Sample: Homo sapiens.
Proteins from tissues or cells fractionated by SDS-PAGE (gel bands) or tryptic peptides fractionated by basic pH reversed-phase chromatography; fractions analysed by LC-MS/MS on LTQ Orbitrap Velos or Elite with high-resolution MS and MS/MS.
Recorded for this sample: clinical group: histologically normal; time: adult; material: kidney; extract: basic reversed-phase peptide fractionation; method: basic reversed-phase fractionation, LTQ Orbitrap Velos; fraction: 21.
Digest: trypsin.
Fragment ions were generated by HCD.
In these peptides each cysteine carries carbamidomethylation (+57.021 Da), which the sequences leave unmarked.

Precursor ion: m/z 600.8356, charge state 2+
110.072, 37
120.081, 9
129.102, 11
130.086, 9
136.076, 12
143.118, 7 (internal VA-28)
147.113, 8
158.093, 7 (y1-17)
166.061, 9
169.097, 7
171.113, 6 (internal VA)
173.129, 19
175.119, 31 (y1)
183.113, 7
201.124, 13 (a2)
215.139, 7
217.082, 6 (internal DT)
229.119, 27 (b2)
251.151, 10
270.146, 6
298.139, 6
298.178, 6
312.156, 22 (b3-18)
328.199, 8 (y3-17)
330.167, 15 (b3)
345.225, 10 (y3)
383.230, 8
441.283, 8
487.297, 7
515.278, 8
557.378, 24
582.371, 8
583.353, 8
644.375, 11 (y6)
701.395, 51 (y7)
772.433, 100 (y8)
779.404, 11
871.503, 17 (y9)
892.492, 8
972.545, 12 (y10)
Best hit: LDTVAGGLQ(+0.98)GLR
How sure: 99%
Other contenders: n/a
Elemental formula: C51H89N15O18
Monoisotopic mass: 1199.6510 Da
Bond coverage: 7 of 11
Taxon: Homo sapiens
Order taken from the database: L1-D2, G7-Q9, G10-L11